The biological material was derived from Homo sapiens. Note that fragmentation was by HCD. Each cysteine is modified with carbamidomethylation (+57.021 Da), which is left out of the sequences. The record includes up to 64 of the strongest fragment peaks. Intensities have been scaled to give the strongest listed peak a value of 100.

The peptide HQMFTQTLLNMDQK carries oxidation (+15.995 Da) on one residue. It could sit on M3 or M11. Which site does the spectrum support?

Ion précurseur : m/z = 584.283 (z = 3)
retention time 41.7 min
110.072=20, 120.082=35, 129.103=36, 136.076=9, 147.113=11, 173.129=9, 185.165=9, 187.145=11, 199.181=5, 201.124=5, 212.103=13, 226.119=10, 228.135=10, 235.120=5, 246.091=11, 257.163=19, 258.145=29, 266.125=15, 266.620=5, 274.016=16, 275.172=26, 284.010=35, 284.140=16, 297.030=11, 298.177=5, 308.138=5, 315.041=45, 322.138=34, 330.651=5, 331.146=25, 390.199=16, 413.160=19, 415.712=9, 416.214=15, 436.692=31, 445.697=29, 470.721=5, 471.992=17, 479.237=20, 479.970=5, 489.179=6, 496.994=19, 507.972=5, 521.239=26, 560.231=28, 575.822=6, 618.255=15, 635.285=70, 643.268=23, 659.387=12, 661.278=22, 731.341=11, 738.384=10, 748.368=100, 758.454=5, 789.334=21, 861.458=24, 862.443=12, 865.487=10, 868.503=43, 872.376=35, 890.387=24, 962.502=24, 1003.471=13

Agreement with b7 2+ at 445.697, y5 at 635.285 and y6 at 748.368 is found for M3 but not for M11. The site is M3, that is, HQM(+15.99)FTQTLLNMDQK.

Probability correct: 0.99
Peak identities:
m/z 147.113: y1
m/z 275.172: y2
m/z 390.199: y3
m/z 521.239: y4
m/z 635.285: y5
m/z 748.368: y6
m/z 861.458: y7
m/z 962.502: y8
m/z 266.125: b2
m/z 413.160: b3
m/z 560.231: b4
m/z 661.278: b5
m/z 331.146: b5 2+
m/z 789.334: b6
m/z 890.387: b7
m/z 445.697: b7 2+
m/z 1003.471: b8
m/z 129.103: y1-H2O
m/z 257.163: y2-H2O
m/z 258.145: y2-NH3
m/z 618.255: y5-NH3
m/z 731.341: y6-NH3
m/z 643.268: b5-H2O
m/z 322.138: b5-H2O 2+
m/z 872.376: b7-H2O
m/z 436.692: b7-H2O 2+
m/z 228.135: internal LN
m/z 246.091: internal NM
m/z 489.179: internal NMDQ
m/z 110.072: Imm-H
m/z 120.082: Imm-F